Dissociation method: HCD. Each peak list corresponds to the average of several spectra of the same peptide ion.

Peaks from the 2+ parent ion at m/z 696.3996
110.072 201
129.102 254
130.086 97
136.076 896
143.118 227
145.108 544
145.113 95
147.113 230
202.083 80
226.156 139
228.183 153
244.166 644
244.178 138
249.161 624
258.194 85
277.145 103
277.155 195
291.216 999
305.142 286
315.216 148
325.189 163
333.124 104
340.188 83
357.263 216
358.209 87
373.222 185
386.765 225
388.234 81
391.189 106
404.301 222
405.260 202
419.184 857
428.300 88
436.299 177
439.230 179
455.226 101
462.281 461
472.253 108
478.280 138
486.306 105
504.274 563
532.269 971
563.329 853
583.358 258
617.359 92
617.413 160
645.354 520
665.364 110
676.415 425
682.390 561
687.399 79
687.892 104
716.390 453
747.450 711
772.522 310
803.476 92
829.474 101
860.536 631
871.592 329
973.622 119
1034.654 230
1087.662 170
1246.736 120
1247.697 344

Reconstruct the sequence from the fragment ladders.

Since the precursor at m/z 696.3996 has charge 2+, its neutral mass is 1390.785 Da.

y ladder as read from the C-terminus, with water plus a proton (19.018) as the base:
y1 291.216: +272.198 = K(+144.10)
y2 405.260: +114.044 = N
y3 462.281: +57.021 = G
y4 563.329: +101.048 = T
y5 676.415: +113.086 = L/I
y6 747.450: +71.035 = A
y7 860.536: +113.086 = L/I
y8 973.622: +113.086 = L/I
y9 1087.662: +114.040 = N
Going from the last y ion to the whole peptide (MH+): 304.13 = a gap that fits C + G, after taking off the terminal +144.10 (order open)

b ions, from the N-terminus, starting at a proton (1.007):
b ion 305.142: +304.135 = a gap that fits C + G, after taking off the terminal +144.10 (order open)
b ion 419.184: +114.042 = N
b ion 532.269: +113.085 = L/I
b ion 645.354: +113.085 = L/I
b ion 716.390: +71.036 = A
b ion 829.474: +113.084 = L/I

These singly charged ions give only part of the sequence: [304.135]NLLALTGNK[iTRAQ4plex]. L stands for leucine or isoleucine, which have the same mass.

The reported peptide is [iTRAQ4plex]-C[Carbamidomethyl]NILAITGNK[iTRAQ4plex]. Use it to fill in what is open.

- [iTRAQ4plex]-C[Carbamidomethyl]: calculated 304.133, observed 304.135
Whole peptide: calculated 1390.785 Da, measured 1390.785.

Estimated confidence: 99%
Peaks accounted for: 291.216 [y1] | 532.269 [b3] | 419.184 [b2] | 563.329 [y4] | 747.450 [y6] | 860.536 [y7] | 504.274 [a3] | 145.108 [cleaved tag] | 645.354 [b4] | 462.281 [y3] | 716.390 [b5] | 676.415 [y5] | 305.142 [b1] | 405.260 [y2] | 1087.662 [y9] | 973.622 [y8] | 391.189 [a2] | 687.892 [precursor-NH3++] | 277.145 [a1] | 829.474 [b6] | 617.359 [a4] | 388.234 [y2-NH3] | 687.399 [precursor-H2O++]